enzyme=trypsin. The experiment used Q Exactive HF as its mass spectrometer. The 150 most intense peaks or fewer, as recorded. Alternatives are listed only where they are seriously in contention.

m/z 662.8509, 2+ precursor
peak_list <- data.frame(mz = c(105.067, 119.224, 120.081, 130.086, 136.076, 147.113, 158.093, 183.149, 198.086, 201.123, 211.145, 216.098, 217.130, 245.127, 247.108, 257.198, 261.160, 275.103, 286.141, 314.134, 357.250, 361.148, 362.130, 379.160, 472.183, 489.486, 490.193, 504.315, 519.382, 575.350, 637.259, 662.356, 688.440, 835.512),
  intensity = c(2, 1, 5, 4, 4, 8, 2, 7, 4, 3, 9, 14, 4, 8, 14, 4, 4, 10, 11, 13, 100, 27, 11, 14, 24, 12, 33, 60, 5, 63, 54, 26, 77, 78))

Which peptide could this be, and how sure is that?
[-17.0265]-QYSQFIAFPIK, confident, 99%

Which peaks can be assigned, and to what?
* 357.250 = y3
* 835.512 = y7
* 688.440 = y6
* 575.350 = y5
* 504.315 = y4
* 637.259 = b5
* 490.193 = b4
* 361.148 = int YSQ-H2O
* 472.183 = b4-H2O
* 216.098 = int SQ
* 247.108 = a2
* 379.160 = int YSQ
* 362.130 = b3
* 275.103 = b2
* 211.145 = int PI
* 245.127 = int FP
* 147.113 = y1
* 183.149 = int PI-CO
* 120.081 = Imm-F
* 261.160 = int FI
* 198.086 = int SQ-H2O
* 136.076 = Imm-Y
* 130.086 = y1-NH3

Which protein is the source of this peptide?
Heat shock protein 90C (HSP90C, Q66T67), residues 274 to 284.

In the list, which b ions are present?
b2, b3, b4 and b5.